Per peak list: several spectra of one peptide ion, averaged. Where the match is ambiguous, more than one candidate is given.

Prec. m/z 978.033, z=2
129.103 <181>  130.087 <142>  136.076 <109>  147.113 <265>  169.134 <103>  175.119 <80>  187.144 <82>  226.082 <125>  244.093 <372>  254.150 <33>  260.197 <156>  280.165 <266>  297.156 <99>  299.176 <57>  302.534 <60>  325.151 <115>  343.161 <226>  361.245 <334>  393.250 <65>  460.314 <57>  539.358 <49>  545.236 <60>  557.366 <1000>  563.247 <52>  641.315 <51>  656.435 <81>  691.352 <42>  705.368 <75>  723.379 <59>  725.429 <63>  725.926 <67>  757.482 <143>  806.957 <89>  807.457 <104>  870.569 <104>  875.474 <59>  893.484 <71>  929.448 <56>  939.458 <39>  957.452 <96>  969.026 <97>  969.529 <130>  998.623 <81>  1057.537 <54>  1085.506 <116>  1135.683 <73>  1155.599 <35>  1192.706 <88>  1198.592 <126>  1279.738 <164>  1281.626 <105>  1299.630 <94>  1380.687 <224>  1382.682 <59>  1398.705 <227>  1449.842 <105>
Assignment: ENVYGLSGHQITVPVTIK
Match confidence: 99%
PTMs: none | Calculated mass: 1954.0524 Da | Bond coverage: 16 of 17 | Stretches of unproven order: E1-N2
Ion assignments: 129.103 y1-H2O, 130.087 y1-NH3, 136.076 imm. Y, 147.113 y1, 226.082 b2-H2O, 244.093 b2, 260.197 y2, 325.151 b3-H2O, 343.161 b3, 361.245 y3, 460.314 y4, 539.358 y5-H2O, 545.236 b5-H2O, 557.366 y5, 563.247 b5, 641.315 b12-H2O(2+), 656.435 y6, 725.429 y14(2+), 725.926 y14(2+) 13C, 757.482 y7, 806.957 y15(2+), 807.457 y15(2+) 13C, 870.569 y8, 929.448 a9, 957.452 b9, 969.026 prec-H2O(2+), 969.529 prec-NH3(2+), 998.623 y9, 1085.506 b10, 1135.683 y10, 1192.706 y11, 1198.592 b11, 1279.738 y12, 1281.626 b12-H2O, 1299.630 b12, 1380.687 b13-H2O, 1398.705 b13, 1449.842 y14

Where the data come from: The sample material stems from Escherichia coli. The data were collected using HCD fragmentation.